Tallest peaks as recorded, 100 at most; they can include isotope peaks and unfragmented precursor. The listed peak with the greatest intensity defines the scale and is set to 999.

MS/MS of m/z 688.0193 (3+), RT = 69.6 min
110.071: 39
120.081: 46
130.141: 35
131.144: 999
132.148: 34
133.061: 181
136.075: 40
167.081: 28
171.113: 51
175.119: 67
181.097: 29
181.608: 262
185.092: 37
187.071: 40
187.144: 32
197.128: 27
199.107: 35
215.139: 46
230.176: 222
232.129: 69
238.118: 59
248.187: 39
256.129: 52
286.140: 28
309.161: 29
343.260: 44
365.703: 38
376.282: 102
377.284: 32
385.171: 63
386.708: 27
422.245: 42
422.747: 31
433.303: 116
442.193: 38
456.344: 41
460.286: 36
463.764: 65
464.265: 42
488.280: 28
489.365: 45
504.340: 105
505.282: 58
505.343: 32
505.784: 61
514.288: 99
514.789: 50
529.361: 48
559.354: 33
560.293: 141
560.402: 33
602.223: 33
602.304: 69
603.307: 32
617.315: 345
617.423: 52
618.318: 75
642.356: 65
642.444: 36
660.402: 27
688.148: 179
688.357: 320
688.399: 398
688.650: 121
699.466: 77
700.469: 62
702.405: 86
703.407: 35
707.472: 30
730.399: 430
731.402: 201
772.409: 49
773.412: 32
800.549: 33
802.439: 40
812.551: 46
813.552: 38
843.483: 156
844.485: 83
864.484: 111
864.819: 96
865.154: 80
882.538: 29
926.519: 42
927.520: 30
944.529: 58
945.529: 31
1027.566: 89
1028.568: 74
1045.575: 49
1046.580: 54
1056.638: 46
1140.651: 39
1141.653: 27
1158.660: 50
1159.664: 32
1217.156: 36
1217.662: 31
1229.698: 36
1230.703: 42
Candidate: [+229.1629]-SENGLLTTIAC[+57.0215]GPTGEVN - 99%
Calculated mass: 2061.0251 Da | Error: +5.3 ppm | Explained intensity: 45% | Bonds covered: 10 of 17 | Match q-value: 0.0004 | Protein match: Glycerol kinase (glpK, P0A6F4) | Position in protein: 283-300 | Species: Escherichia coli | Measured neutral mass: 2061.036 Da
Fragment ions:
133.061,y1
232.129,y2
560.293,b3
617.315,b4
730.399,b5
843.483,b6
944.529,b7
1045.575,b8
1158.660,b9
1229.698,b10
926.519,b7-18
1027.566,b8-18
1140.651,b9-18
702.405,a5
238.118,internal-GPT-18
256.129,internal-GPT
286.140,internal-GEV
385.171,internal-PTGE
130.141,reporter ion
131.144,reporter ion
132.148,reporter ion isotope
618.318,b4 isotope
703.407,a5 isotope
731.402,b5 isotope
844.485,b6 isotope
927.520,b7-18 isotope
945.529,b7 isotope
1028.568,b8-18 isotope
1046.580,b8 isotope
1141.653,b9-18 isotope
1159.664,b9 isotope
1230.703,b10 isotope

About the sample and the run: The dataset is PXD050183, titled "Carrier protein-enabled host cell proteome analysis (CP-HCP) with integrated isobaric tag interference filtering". Material from Escherichia coli was analysed. Sample details: strain: DH5-alpha; material: cell lysate digest; medium: LB broth. Protein cleavage by trypsin. The mass spectrometer used was Orbitrap Fusion, with HCD as the fragmentation method.